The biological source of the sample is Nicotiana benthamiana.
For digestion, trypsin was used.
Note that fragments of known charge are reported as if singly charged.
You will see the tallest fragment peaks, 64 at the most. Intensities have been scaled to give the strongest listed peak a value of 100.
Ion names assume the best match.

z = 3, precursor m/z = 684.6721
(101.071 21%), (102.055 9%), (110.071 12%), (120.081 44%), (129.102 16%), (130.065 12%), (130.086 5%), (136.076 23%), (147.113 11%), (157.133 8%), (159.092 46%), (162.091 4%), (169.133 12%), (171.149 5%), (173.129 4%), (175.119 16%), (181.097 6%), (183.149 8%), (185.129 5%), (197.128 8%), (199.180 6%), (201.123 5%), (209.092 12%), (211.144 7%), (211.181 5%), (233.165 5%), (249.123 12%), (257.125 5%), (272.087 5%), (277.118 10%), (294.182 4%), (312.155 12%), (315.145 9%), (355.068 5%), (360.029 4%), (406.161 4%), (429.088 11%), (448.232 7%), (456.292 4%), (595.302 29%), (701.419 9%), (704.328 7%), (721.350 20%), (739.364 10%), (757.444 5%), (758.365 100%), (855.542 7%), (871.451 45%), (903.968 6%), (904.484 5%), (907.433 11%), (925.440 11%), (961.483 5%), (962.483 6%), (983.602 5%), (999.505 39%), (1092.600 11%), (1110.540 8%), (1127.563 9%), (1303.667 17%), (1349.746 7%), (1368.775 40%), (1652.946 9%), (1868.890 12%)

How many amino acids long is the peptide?
Residue count: 16.

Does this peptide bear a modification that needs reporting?
Affirmative: carbamidomethylation on C14.

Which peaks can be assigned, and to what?
| m/z | ion |
|---|---|
| 175.119 | y1 +R |
| 448.232 | y3 +C(+57.02)L |
| 595.302 | y4 +F |
| 758.365 | y5 +Y |
| 871.451 | y6 +I |
| 999.505 | y7 +Q |
| 1127.563 | y8 +Q |
| 962.483 | y15++ |
| 739.364 | b7 |
| 925.440 | b8 +W |
| 1110.540 | y8-NH3 |
| 209.092 | b2-NH3 |
| 721.350 | b7-H2O |
| 907.433 | b8-H2O |
| 101.071 | a1 |
| 169.133 | internal PV-CO |
| 197.128 | internal PV |
| 257.125 | internal QQ |
| 294.182 | internal PPV |
| 312.155 | internal PVD |
| 315.145 | internal WQ |
| 120.081 | imm(F) |
| 136.076 | imm(Y) |
| 159.092 | imm(W) |

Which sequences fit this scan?
1) QPPVDTTWQQIYFC(+57.02)LR: secure

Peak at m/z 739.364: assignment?
m/z 739.364 = b7; the first 7 residues (QPPVDTT), charge 1+.

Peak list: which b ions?
b7 and b8.

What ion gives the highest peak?
Ion y5 is the peak at m/z 758.365: the last 5 residues (YFCLR), charge 1+.